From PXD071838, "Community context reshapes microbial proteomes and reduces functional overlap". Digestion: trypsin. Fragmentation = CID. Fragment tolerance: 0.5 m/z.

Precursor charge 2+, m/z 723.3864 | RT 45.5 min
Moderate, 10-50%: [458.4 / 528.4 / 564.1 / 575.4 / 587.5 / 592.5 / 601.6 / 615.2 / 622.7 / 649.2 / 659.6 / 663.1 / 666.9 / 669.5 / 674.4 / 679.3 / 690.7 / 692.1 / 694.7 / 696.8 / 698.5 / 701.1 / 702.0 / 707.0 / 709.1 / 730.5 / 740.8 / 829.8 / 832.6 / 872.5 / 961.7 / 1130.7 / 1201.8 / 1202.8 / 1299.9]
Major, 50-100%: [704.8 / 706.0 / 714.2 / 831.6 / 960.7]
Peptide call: MIAGLETPTSGQIK
Match confidence: probable
Modified residues: none
Elemental formula: C62H108N16O21S
Precursor mass error: -0.9 ppm
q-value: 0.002
Protein's organism: Butyrivibrio fibrisolvens
Ion assignments: a5 458.4 | a6 587.5 | y12^2 601.6 | b6 615.2 | b7-18 698.5 | precursor-18^2 714.2 | y7 730.5 | y8 831.6 | y8 13C 832.6 | y9 960.7 | y9 13C 961.7 | y11 1130.7 | y12 1201.8 | y12 13C 1202.8 | b13 1299.9